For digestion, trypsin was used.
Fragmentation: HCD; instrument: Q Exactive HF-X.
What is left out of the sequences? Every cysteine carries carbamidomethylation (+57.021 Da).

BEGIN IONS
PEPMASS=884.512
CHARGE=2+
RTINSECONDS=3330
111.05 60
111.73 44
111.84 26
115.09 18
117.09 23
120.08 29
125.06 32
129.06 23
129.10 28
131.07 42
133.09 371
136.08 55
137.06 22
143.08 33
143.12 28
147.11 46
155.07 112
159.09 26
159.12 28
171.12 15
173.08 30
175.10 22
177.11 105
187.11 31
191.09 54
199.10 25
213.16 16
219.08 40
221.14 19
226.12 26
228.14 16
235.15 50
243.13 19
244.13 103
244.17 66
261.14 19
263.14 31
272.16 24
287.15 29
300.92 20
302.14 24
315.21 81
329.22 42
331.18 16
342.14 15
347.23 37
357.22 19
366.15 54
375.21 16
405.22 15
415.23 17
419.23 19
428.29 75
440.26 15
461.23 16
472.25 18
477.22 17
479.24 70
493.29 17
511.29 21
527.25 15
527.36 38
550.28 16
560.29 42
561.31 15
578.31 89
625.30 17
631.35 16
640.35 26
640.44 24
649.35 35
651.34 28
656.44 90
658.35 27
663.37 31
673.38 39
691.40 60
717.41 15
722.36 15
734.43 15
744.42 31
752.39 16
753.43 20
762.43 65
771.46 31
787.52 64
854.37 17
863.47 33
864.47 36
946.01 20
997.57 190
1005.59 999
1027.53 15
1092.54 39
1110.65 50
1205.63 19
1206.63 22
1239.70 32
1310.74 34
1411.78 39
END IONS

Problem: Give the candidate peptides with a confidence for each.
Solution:
* SVGITAELPEDPIVTVK, 0.90

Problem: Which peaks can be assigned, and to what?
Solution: y1 147.11 | y3 347.23 | y6 656.44 | y9 997.57 | y10 1110.65 | y11 1239.70 | y12 1310.74 | y13 1411.78 | b2 187.11 | b3 244.13 | b4 357.22 | b7 658.35 | y1-H2O 129.10 | y3-H2O 329.22 | y4-H2O 428.29 | b3-H2O 226.12 | b5-H2O 440.26 | b6-H2O 511.29 | b8-H2O 753.43 | a2 159.12

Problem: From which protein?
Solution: FeS cluster biogenesis domain-containing protein (BTBSAS_10157, A0A1D2K8N2, Brochothrix thermosphacta), residues 42 to 58.

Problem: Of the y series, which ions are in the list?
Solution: y1, y3, y6, y9, y10, y11, y12 and y13.

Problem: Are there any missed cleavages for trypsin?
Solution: None were missed.

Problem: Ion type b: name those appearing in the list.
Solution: b2, b3, b4 and b7.